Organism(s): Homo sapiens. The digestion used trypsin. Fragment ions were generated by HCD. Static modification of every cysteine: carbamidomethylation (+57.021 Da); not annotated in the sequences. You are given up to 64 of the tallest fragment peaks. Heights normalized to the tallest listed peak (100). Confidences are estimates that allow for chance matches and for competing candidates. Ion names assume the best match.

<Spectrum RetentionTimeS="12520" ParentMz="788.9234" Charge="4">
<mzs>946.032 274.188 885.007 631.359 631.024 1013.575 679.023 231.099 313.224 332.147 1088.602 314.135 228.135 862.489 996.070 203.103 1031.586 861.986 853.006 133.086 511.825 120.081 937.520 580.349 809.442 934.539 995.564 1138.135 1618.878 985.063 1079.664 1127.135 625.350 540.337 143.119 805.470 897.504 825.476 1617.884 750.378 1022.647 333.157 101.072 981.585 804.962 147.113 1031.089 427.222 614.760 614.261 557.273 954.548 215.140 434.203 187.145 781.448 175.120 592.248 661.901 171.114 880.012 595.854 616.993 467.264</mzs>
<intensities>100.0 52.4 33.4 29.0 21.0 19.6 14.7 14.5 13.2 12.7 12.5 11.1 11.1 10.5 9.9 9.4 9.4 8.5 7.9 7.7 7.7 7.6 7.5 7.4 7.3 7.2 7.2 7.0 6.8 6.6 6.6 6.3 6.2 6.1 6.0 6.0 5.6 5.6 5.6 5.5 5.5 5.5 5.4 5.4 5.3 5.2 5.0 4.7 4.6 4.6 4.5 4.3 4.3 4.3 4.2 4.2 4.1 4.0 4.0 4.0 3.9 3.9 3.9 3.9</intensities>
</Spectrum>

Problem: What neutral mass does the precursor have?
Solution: With 1.00728 as the proton mass, (m/z − 1.00728) × 4 = 3151.664 Da.

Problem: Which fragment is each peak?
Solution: {"175.120": "y1+", "274.188": "y2+", "661.901": "y11++", "804.962": "y14++", "861.986": "y15++", "897.504": "y16++", "946.032": "y17++", "631.024": "y17+++", "995.564": "y18++", "1031.089": "y19++", "1088.602": "y20++", "1138.135": "y21++", "231.099": "b2+", "332.147": "b3+", "937.520": "y17-NH3++", "314.135": "b3-H2O+", "427.222": "b4-H2O+", "203.103": "a2+", "143.119": "int. AV-CO", "171.114": "int. AV", "187.145": "int. TI-CO", "215.140": "int. TI", "228.135": "int. QV", "333.157": "int. GFQ", "434.203": "int. TGFQ", "101.072": "imm Q", "120.081": "imm F", "631.359": "y17+++ 13C", "805.470": "y14++ 13C", "862.489": "y15++ 13C", "996.070": "y18++ 13C", "1031.586": "y19++ 13C"}

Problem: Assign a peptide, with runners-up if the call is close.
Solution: {"TETITGFQVDAVPANGQTPIQRTIKPDVR": 0.99}

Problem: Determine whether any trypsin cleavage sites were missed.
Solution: Cleavage was missed after R22, for a total of 1.

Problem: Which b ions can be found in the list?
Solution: b2 and b3.